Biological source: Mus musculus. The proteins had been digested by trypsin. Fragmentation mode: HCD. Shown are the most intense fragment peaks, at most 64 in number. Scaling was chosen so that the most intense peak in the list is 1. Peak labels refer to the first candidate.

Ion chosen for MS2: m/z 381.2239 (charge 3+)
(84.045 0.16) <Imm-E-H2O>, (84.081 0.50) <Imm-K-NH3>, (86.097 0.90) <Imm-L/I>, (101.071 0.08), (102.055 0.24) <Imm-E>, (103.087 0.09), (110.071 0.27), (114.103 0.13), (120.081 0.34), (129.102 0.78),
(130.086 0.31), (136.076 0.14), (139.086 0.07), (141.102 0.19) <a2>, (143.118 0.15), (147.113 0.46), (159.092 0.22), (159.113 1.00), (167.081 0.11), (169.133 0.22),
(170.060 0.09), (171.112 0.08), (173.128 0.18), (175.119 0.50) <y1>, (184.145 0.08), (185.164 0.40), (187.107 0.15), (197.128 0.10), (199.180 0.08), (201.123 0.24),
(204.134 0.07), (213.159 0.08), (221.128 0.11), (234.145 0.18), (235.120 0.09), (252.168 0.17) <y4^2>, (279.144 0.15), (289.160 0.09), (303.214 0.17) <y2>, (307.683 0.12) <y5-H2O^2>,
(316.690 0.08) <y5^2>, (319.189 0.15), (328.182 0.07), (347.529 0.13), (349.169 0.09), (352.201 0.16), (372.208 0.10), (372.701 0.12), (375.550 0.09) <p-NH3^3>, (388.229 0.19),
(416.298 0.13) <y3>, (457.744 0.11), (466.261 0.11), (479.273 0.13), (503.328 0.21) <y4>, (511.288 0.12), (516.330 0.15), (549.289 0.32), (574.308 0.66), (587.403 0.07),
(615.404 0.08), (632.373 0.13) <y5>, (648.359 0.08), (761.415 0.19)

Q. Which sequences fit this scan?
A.
#1 APEVIESLKR: firm